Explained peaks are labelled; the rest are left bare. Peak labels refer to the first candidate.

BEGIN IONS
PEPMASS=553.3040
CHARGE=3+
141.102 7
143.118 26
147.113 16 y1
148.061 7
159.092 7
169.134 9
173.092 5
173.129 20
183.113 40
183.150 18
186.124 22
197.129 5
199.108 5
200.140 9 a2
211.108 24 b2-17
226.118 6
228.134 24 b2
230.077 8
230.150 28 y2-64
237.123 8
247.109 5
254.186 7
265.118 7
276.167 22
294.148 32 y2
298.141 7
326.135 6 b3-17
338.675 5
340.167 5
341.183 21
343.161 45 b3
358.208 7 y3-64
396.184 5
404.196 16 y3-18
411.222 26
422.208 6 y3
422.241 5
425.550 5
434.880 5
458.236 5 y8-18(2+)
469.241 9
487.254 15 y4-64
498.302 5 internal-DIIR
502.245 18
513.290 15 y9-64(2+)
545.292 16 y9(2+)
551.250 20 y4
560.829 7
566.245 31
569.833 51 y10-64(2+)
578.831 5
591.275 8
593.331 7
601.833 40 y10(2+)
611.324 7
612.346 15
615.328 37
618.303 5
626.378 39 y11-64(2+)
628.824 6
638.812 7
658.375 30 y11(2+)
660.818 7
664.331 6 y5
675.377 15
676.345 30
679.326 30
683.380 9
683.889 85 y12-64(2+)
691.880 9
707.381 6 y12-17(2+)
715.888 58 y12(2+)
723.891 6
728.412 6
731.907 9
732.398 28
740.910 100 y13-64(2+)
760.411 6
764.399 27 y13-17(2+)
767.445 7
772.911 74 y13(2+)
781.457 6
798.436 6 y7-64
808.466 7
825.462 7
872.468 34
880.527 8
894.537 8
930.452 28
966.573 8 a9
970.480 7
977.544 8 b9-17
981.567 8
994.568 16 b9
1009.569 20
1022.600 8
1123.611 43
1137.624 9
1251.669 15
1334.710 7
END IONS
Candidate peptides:
#1 INDIIRAPTIEQM(+15.99)K, 99%
Chemical formula: C71H124N20O23S | Precursor mass error: +2.0 ppm | Bonds covered: 10 of 13 | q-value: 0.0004 | Measured neutral mass: 1656.890 Da | Stretches of unproven order: R6-T9

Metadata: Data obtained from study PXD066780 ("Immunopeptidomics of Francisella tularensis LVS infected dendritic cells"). The study identifies MHC class II peptides from Francisella tularensis presented by mouse bone marrow-derived dendritic cells infected with the LVS strain or its dsbA deletion mutant, with lipopolysaccharide-stimulated uninfected cells as controls. It also compares the proteomes of in vitro cultured LVS and LVS dsbA mutant bacteria by label-free quantitation. The peptides were analyzed without enzymatic digestion. The measurements were made on Q Exactive.